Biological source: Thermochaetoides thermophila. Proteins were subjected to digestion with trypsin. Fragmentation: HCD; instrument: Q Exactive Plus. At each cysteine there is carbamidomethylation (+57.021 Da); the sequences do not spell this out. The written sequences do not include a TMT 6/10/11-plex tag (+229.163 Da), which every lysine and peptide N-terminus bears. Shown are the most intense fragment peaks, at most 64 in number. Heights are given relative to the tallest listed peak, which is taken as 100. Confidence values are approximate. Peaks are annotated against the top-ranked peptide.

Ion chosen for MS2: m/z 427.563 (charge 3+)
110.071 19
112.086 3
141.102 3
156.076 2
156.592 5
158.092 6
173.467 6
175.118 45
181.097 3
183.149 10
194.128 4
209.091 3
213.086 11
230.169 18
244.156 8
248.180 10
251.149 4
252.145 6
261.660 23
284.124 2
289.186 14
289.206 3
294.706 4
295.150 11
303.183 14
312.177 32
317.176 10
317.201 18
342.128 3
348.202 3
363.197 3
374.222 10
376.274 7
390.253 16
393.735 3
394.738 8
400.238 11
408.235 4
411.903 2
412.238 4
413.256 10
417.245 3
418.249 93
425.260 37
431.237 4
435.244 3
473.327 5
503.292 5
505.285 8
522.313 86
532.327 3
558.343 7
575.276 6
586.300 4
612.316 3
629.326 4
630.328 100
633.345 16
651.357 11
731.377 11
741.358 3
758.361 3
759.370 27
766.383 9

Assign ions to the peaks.
175.118 = y1 +R, 312.177 = y2 +H, 156.592 = y2 2+, 425.260 = y3 +L, 522.313 = y4 +P, 261.660 = y4 2+, 651.357 = y5 +E, 766.383 = y6 +D, 317.201 = b1 +S, 418.249 = b2 +T, 630.328 = b4 +PD, 759.370 = b5 +E, 158.092 = y1-NH3, 295.150 = y2-NH3, 408.235 = y3-NH3, 505.285 = y4-NH3, 633.345 = y5-H2O, 317.176 = y5-H2O 2+, 400.238 = b2-H2O, 612.316 = b4-H2O, 741.358 = b5-H2O, 289.206 = a1, 390.253 = a2, 731.377 = a5, 213.086 = internal PD, 251.149 = internal LH, 342.128 = internal PDE, 348.202 = internal PLH, 110.071 = imm(H), 112.086 = imm(R-NH3), 230.169 = tag ion

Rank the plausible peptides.
STPDEPLHR [99%]

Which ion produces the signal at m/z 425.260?
m/z 425.260 corresponds to y3, i.e. the last 3 residues (LHR), charge 1+.